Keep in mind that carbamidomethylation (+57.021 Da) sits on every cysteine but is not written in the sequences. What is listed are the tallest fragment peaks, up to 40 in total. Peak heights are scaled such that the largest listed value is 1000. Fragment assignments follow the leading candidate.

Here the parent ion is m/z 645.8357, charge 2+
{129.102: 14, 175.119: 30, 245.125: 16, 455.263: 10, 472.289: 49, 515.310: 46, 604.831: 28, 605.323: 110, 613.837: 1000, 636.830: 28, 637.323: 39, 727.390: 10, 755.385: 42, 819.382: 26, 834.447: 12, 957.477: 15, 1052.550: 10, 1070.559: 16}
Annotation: 175.12: y1 +R; 472.29: y4 +PIS; 819.38: b6; 245.13: y2-NH3; 455.26: y4-NH3; 957.48: y8-CH4SO; 1070.56: y9-CH4SO; 755.39: b6-CH4SO; 1052.55: b9-CH4SO; 613.84: prec-CH4SO^2; 636.83: prec-H2O^2; 637.32: prec-NH3^2
Putative peptide: RLSWM(ox)EPISR
Posterior probability: 0.60

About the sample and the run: Species of origin: Lathyrus oleraceus. Sample conditions: material: chloroplast membrane fraction; extract: sucrose gradient membrane fraction, in-gel tryptic digest. Proteins were cut into peptides with trypsin. These spectra were measured on Orbitrap Eclipse.